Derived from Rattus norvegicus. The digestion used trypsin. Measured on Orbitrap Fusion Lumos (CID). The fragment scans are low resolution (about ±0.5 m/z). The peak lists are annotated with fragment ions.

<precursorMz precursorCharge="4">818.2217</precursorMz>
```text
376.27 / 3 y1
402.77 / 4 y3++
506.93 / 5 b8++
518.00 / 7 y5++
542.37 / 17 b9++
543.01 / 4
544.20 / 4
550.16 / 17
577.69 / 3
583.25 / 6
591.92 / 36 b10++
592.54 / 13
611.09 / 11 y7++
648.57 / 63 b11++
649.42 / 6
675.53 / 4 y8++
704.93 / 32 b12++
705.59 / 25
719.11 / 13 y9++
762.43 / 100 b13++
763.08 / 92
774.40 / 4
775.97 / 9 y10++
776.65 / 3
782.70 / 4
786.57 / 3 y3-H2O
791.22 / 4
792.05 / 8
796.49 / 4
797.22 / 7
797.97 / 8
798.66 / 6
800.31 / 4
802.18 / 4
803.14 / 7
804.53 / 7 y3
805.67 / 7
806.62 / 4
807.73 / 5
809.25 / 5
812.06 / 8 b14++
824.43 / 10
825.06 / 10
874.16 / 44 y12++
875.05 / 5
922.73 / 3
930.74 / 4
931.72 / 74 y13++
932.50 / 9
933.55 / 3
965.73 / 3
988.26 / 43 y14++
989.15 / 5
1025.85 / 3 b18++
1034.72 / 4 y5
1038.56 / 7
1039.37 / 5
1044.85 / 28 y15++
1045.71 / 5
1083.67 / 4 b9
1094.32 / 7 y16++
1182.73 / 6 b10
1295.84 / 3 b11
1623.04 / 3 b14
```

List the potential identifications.
[+229.1629]-RLVGQGATAVLLDVPNSEGETEAK[+229.1629]K[+229.1629] - firm, 99%

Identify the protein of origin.
3-hydroxyacyl-CoA dehydrogenase type-2 (Hsd17b10, O70351), residues 29 to 53.

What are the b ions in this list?
b8, b9, b10, b11, b12, b13, b14 and b18.

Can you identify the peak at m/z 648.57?
m/z 648.57 is b11++: the first 11 residues (RLVGQGATAVL), charge 2+.